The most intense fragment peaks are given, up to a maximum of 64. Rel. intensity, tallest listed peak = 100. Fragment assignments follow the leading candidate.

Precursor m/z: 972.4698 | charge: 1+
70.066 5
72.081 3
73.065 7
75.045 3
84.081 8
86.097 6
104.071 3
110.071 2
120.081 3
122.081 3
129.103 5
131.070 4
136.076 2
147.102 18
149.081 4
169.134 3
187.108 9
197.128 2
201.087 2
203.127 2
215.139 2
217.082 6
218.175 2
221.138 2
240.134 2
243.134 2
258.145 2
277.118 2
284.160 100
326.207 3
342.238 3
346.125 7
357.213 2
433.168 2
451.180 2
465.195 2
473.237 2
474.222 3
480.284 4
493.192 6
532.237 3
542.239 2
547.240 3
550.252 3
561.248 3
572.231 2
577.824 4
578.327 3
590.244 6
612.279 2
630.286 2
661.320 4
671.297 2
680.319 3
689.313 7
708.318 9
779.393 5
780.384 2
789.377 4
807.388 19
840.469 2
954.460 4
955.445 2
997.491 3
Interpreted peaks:
- 187.108: y2
- 284.160: y3
- 480.284: y5
- 217.082: b2
- 346.125: b3
- 493.192: b4
- 590.244: b5
- 689.313: b6
- 572.231: b5-H2O
- 671.297: b6-H2O
- 465.195: a4
- 661.320: a6
- 954.460: parent-H2O
- 955.445: parent-NH3
- 169.134: internal PV-CO
- 197.128: internal PV
- 277.118: internal EF
- 473.237: internal EFPV
- 70.066: imm P
- 72.081: imm V
- 120.081: imm F
Leading candidate: SEEFPVPPA (0.99)
Calculated mass: 971.4600 Da
Error: +2.6 ppm
Intensity explained: 52%
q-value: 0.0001
From protein: Large ribosomal subunit protein mL44 (MRPL44, Q9H9J2)
Location: 181-189
Order taken from the database: S1-E2, P8-A9

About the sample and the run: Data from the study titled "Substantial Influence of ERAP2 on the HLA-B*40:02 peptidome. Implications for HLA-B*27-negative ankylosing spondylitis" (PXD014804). This sample is of Homo sapiens origin. Sample details: strain: HMy2.C1R transfected with HLA-B*40:02; material: B lymphoblastoid cells; extract: HLA class I-bound peptides (W6/32 immunoaffinity, acid elution). The peptides under study were measured in the absence of a protease digestion step. Instrument = Q Exactive; fragmentation = HCD.